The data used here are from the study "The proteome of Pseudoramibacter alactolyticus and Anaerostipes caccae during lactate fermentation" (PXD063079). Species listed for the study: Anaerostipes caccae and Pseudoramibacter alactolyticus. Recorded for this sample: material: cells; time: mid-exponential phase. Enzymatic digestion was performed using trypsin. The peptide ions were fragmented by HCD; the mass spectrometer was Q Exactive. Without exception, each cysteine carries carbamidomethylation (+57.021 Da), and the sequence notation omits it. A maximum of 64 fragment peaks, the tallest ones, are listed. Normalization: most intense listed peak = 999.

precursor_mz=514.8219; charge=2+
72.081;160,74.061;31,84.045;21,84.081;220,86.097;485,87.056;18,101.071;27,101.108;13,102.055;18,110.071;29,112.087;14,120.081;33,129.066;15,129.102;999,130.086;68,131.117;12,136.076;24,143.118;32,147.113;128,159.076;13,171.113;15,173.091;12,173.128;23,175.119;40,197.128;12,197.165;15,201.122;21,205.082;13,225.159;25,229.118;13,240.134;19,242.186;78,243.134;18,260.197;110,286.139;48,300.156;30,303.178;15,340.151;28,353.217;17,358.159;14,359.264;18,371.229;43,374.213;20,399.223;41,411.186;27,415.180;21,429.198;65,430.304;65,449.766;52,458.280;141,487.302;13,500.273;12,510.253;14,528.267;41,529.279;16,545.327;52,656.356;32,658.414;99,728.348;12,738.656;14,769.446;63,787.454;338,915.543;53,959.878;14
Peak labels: 147.113 (y1+), 260.197 (y2+), 359.264 (y3+), 430.304 (y4+), 545.327 (y5+), 658.414 (y6+), 787.454 (y7+), 915.543 (y8+), 458.280 (y8++), 242.186 (b2+), 371.229 (b3+), 769.446 (b7+), 129.102 (y1-H2O+), 130.086 (y1-NH3+), 449.766 (y8-NH3++), 225.159 (b2-NH3+), 353.217 (b3-H2O+), 143.118 (int AV-CO), 171.113 (int AV), 201.122 (int ID-CO), 229.118 (int ID), 243.134 (int EI), 286.139 (int DAV), 300.156 (int IDA), 340.151 (int EID-H2O), 358.159 (int EID), 399.223 (int IDAV), 429.198 (int EIDA), 72.081 (Imm-V), 84.045 (Imm-E-H2O), 84.081 (Imm-K-NH3), 86.097 (Imm-L/I), 101.108 (Imm-K), 102.055 (Imm-E)
Possible identities:
1. IKEIDAVLK: 99%
Monoisotopic mass: 1027.6277 Da
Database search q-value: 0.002
Protein's organism: Pseudoramibacter alactolyticus
Measured neutral mass: 1027.629 Da